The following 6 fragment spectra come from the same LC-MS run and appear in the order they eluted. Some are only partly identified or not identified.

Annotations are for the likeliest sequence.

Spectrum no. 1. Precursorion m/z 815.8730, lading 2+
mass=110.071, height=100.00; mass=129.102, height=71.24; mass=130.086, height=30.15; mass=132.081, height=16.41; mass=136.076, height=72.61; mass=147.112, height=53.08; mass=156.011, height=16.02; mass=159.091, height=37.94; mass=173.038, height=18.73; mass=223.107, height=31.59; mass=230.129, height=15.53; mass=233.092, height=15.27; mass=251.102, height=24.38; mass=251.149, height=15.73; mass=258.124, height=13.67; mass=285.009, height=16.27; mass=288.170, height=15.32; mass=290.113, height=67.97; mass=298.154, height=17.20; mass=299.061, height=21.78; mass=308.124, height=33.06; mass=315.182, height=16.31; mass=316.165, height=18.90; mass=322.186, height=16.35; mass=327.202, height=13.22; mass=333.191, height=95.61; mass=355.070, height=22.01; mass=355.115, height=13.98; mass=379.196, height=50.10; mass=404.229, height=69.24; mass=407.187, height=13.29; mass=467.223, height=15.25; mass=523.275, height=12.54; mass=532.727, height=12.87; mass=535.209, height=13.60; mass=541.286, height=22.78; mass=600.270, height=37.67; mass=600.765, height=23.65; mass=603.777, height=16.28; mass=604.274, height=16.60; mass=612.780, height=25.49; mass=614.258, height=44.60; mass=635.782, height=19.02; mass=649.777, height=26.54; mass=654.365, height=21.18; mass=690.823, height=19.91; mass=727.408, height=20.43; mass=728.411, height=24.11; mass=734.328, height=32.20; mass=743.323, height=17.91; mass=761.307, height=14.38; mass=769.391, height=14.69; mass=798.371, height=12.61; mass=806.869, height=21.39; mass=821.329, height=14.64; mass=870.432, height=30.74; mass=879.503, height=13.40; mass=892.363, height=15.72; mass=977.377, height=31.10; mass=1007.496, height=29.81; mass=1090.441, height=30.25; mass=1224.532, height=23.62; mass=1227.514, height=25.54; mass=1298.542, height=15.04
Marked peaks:
H immonium 110.07
y1-H2O 129.10
y1-NH3 130.09
Y immonium 136.08
y1 147.11
W immonium 159.09
a2 223.11
int. AW-CO 230.13
b2-H2O 233.09
b2 251.10
int. LH 251.15
int. AW 258.12
b3-H2O 290.11
b3 308.12
y2-H2O 315.18
y2-NH3 316.17
int. LHA 322.19
y2 333.19
int. C[+57.0215]H[+57.0215] 355.12
a4 379.20
y3 404.23
b4 407.19
int. TDLH 467.22
y4-H2O 523.28
y4 541.29
y9-H2O(2+) 603.78
y9-NH3(2+) 604.27
y9(2+) 612.78
b10(2+) 614.26
b11(2+) 649.78
y5 654.37
y11(2+) 690.82
y12(2+) 734.33
b6 761.31
y6 769.39
prec-H2O(2+) 806.87
y7 870.43
b8 977.38
b9 1090.44
y9 1224.53
b10 1227.51
b11 1298.54
Rank 1: YSGVC[+57.0215]H[+57.0215]TDLHAWK
P(correct): 90%
Other candidates: none
Modified residues: carbamidomethylation on C5 and carbamidomethylation on H6
Molecular formula: C72H103N21O21S
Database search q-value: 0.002
Neutral mass: 1629.731 Da
Order taken from the database: C5-H6

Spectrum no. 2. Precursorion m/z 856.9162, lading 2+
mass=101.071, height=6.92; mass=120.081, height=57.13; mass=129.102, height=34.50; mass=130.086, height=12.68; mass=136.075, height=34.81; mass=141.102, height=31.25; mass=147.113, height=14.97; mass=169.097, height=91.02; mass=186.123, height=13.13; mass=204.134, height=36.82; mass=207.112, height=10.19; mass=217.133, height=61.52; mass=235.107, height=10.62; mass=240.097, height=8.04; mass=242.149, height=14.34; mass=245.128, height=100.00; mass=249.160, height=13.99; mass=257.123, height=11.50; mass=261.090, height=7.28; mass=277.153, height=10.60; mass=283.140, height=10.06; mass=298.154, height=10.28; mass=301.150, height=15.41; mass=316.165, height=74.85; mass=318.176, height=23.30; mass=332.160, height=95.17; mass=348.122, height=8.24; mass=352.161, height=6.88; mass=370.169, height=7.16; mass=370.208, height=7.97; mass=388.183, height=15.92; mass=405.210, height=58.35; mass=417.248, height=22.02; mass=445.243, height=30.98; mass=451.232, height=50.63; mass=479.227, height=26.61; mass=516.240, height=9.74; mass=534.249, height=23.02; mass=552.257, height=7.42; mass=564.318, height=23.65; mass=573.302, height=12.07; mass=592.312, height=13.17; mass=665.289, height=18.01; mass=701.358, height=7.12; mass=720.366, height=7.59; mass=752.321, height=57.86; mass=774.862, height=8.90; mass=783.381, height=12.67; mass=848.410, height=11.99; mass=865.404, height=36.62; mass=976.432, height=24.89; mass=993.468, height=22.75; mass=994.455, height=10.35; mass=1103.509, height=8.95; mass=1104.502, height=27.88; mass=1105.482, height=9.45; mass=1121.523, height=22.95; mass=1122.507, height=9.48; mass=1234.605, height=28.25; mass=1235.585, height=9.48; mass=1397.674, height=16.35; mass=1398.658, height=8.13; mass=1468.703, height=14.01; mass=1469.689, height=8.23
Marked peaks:
Q immonium 101.07
F immonium 120.08
y1-H2O 129.10
y1-NH3 130.09
Y immonium 136.08
y1 147.11
y2-H2O 186.12
y2 204.13
int. AY-CO 207.11
a2 217.13
int. AY 235.11
int. LQ 242.15
b2 245.13
int. YL-CO 249.16
int. QQ 257.12
int. ME 261.09
int. YL 277.15
b3-H2O 298.15
y3-NH3 301.15
b3 316.17
y3 318.18
int. SME 348.12
int. LQQ 370.21
y4-NH3 388.18
y4 405.21
a4 451.23
b4 479.23
y5-H2O 516.24
y5 534.25
y10-H2O(2+) 552.26
a5 564.32
b5 592.31
y6 665.29
b6 720.37
y7 752.32
prec-NH3(2+) 848.41
y8 865.40
y9-NH3 976.43
y9 993.47
y10-H2O 1103.51
y10-NH3 1104.50
y10 1121.52
y11 1234.61
y12 1397.67
y13 1468.70
Rank 1: [+26.0157]-FAAYLQQLSMESNGK
P(correct): 75%
Other candidates: none
Neutral mass: 1711.818 Da

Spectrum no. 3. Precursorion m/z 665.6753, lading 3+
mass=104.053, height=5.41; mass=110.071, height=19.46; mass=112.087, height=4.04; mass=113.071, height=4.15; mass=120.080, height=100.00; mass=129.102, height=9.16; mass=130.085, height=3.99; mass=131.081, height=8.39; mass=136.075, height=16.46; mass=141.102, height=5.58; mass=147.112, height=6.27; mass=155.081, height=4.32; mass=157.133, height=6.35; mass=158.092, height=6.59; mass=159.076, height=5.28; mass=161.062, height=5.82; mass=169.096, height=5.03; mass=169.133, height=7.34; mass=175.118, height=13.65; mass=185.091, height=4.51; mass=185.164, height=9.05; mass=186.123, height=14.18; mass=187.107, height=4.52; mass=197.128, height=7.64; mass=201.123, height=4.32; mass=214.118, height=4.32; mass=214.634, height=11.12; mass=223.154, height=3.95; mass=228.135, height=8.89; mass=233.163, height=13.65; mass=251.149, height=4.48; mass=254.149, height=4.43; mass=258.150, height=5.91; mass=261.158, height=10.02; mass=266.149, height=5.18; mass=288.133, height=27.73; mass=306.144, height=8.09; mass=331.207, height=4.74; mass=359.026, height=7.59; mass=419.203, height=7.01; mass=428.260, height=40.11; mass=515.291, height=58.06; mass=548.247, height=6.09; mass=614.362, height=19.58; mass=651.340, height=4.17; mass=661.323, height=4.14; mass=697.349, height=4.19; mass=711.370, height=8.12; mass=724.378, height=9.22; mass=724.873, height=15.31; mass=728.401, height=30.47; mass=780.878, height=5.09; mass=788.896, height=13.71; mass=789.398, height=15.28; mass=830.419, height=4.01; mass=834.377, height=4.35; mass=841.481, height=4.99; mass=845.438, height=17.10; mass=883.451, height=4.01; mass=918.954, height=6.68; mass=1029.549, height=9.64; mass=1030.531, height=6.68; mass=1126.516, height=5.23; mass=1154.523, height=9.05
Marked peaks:
M immonium 104.05
R-NH3 immonium 112.09
F immonium 120.08
a2 131.08
y1-NH3 158.09
b2 159.08
int. VS-H2O 169.10
int. PV-CO 169.13
y1 175.12
int. SP 185.09
int. NV-CO 186.12
int. VS 187.11
int. PV 197.13
int. NV 214.12
y4(2+) 214.63
int. IN 228.14
int. FI-CO 233.16
int. PVG 254.15
y5(2+) 258.15
int. FI 261.16
b3-H2O 288.13
b3 306.14
y3 331.21
int. FRN[+0.9840] 419.20
y4 428.26
y5 515.29
int. EFRN[+0.9840] 548.25
y6 614.36
y7-NH3 711.37
y13(2+) 724.38
y7 728.40
y14(2+) 788.90
y14(2+)+i 789.40
y8 841.48
y15(2+) 845.44
y10 1029.55
b10 1154.52
Rank 1: GTFIEFRN[+0.9840]GMINVSPVGR
P(correct): 95%
Other candidates: none
Modified residues: deamidation on N8
Molecular formula: C88H139N25O26S
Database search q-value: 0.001
Neutral mass: 1994.004 Da
Order taken from the database: G1-T2, F6-N8, G9-M10, V16-G17

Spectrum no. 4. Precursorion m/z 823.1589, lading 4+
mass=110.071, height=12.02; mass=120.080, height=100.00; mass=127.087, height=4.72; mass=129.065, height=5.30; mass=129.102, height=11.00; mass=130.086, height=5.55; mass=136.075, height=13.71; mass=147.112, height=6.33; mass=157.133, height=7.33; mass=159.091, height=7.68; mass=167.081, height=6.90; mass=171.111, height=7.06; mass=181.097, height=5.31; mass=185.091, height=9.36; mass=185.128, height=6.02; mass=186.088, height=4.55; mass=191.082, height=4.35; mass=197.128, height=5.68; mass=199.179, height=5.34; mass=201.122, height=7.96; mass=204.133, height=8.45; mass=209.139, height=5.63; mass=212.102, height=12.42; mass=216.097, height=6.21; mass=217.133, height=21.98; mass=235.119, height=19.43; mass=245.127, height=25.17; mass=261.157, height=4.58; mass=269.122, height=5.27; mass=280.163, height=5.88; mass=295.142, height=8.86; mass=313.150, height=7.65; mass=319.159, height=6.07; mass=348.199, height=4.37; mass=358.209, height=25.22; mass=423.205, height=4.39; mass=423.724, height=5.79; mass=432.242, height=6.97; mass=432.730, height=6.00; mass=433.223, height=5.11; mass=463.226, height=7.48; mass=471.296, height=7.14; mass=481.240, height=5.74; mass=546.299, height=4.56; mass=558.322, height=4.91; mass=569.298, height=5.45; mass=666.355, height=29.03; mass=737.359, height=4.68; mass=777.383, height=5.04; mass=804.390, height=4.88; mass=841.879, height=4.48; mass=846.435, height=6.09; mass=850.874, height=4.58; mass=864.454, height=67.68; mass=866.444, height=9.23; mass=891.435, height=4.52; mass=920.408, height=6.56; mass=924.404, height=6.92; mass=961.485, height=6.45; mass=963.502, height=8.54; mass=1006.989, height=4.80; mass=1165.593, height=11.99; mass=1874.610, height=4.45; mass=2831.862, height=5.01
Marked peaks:
H immonium 110.07
F immonium 120.08
int. AG 129.07
y1-H2O 129.10
y1-NH3 130.09
y1 147.11
int. AN 186.09
int. VP 197.13
int. LS 201.12
y2 204.13
int. TN 216.10
a2 217.13
int. PH 235.12
b2 245.13
int. FL 261.16
int. FF 295.14
y3 319.16
int. PHL 348.20
b3 358.21
y8-H2O(2+) 423.72
y4 432.24
y8(2+) 432.73
int. PHLD 463.23
b4 471.30
int. PTPHL 546.30
b5 558.32
y5 569.30
y6 666.36
y8-H2O 846.44
y8 864.45
b9 961.49
Rank 1: PFLLSM[+15.9949]ANAGPDTNGSQFFITTVPTPHLDGK
P(correct): 90%
Other candidates: none
Modified residues: oxidation on M6
Molecular formula: C148H225N37O46S
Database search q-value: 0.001
Neutral mass: 3288.606 Da
Order taken from the database: P1-F2, M6-A9, G10-V23, P24-T25

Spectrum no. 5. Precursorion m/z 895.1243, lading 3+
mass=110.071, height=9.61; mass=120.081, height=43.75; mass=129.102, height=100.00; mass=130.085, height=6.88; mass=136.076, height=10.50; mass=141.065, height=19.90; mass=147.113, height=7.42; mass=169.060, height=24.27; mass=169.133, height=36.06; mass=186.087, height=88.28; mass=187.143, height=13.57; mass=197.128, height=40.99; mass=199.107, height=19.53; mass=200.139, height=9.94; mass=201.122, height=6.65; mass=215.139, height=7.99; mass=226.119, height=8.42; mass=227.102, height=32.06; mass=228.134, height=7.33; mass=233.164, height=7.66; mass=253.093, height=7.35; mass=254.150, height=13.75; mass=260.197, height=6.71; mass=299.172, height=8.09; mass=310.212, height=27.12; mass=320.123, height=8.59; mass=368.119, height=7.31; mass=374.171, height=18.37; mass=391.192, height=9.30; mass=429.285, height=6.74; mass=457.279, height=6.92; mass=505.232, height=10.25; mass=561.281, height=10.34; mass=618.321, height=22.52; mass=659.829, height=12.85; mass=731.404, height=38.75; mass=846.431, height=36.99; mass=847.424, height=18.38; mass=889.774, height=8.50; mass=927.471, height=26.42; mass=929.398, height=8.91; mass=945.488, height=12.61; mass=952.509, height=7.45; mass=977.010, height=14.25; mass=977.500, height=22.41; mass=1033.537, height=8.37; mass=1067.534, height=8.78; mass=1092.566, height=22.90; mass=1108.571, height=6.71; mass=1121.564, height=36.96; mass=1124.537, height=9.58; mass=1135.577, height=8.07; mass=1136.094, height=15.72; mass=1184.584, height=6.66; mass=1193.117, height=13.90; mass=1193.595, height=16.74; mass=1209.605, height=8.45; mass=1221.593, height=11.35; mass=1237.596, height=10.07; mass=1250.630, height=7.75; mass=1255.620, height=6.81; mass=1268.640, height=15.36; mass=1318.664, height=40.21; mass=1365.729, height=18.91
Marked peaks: none
Rank 1: not identified
Neutral mass: 2682.351 Da

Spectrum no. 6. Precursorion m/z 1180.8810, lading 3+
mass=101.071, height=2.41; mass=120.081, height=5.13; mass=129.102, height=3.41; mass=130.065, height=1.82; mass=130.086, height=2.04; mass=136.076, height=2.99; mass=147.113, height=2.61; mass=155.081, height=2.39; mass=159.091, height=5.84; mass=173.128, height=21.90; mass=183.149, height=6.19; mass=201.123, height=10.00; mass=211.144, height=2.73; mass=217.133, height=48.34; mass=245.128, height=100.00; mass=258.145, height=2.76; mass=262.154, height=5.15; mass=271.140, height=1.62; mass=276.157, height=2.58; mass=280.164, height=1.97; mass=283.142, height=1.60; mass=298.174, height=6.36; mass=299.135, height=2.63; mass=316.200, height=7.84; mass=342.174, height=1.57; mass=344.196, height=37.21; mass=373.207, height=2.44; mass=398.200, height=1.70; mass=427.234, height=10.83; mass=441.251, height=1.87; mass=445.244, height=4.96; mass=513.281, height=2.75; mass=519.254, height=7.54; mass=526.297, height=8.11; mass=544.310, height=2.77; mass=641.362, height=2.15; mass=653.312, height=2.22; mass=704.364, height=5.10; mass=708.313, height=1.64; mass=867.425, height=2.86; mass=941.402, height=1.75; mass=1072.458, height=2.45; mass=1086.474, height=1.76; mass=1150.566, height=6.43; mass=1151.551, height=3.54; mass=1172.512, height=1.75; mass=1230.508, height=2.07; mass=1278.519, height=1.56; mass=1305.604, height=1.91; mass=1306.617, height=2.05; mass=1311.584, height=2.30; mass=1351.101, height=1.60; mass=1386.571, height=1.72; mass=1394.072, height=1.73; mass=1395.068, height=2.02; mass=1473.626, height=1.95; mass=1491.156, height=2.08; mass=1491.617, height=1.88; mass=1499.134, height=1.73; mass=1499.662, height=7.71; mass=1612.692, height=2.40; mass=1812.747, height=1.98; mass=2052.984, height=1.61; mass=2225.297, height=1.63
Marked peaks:
F immonium 120.08
y1-H2O 129.10
y2-NH3(2+) 130.07
y1-NH3 130.09
Y immonium 136.08
y1 147.11
W immonium 159.09
a2 173.13
b2 201.12
y2-H2O 258.15
y2 276.16
b3-H2O 280.16
b3 298.17
int. VPF 344.20
b4-H2O 427.23
b4 445.24
y4 519.25
b5-H2O 526.30
b5 544.31
b6 641.36
y5 704.36
y6 867.43
y8 1150.57
y23(2+) 1394.07
y25(2+) 1499.13
y12 1612.69
Rank 1: TVPFVPISGWNGDNMIEASTNC[+57.0215]PWYK[+57.0215]GWEK
P(correct): 40%
Other candidates: none
Neutral mass: 3539.621 Da

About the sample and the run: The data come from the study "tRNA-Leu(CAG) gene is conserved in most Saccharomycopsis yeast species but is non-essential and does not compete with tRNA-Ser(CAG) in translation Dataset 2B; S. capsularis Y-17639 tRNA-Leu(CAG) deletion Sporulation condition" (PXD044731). Sample source (organism): Saccharomycopsis capsularis. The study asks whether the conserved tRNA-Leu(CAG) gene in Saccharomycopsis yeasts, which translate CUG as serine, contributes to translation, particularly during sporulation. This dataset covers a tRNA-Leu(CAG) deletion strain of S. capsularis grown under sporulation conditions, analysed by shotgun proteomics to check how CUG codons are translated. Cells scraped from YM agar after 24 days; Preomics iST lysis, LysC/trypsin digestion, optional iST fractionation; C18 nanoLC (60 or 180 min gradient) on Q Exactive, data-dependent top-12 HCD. Recorded for this sample: strain: NRRL Y-17639; genotype: tRNA-Leu(CAG) deletion; material: cells; treatment: sporulation condition; medium: YM agar; time: 24 days at 25 °C. Enzyme: trypsin. Data were collected with HCD fragmentation on Q Exactive.